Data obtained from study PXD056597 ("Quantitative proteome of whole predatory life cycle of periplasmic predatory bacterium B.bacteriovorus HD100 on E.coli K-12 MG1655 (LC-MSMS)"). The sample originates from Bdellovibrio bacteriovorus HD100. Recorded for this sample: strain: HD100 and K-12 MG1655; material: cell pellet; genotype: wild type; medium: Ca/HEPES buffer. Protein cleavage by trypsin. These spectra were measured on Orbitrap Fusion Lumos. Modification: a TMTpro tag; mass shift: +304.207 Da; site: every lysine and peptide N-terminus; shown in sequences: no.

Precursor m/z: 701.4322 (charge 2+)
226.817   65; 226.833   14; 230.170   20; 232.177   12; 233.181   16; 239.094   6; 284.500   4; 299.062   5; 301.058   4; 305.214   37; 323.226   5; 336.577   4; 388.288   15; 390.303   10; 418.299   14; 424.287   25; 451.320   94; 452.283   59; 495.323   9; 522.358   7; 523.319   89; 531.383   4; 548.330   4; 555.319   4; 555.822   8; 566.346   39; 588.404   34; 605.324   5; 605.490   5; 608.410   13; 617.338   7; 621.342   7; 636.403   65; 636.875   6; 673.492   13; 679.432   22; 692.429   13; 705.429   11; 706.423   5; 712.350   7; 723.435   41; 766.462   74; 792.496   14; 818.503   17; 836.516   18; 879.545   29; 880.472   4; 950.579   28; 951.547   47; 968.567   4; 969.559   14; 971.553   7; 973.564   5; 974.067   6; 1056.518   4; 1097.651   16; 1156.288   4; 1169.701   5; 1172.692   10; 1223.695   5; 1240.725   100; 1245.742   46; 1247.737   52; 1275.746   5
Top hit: FAISIDK
Probability correct: 99%
Precursor error: -1.9 ppm
Backbone bonds with an ion: 6 of 6
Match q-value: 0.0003
Observed mass: 1400.850 Da
Order not fixed by the main ion series: none
Annotation: y1 = 451.320, b2 = 523.319, y4 = 766.462, b3 = 636.403, b1 = 452.283, b6 = 951.547, b4 = 723.435, y2 = 566.346, whole tag = 305.214, y5 = 879.545, y6 = 950.579, a1 = 424.287, y3 = 679.432, b5 = 836.516, b5-H2O = 818.503, a3 = 608.410, prec-H2O²⁺ = 692.429, b4-H2O = 705.429, a2 = 495.323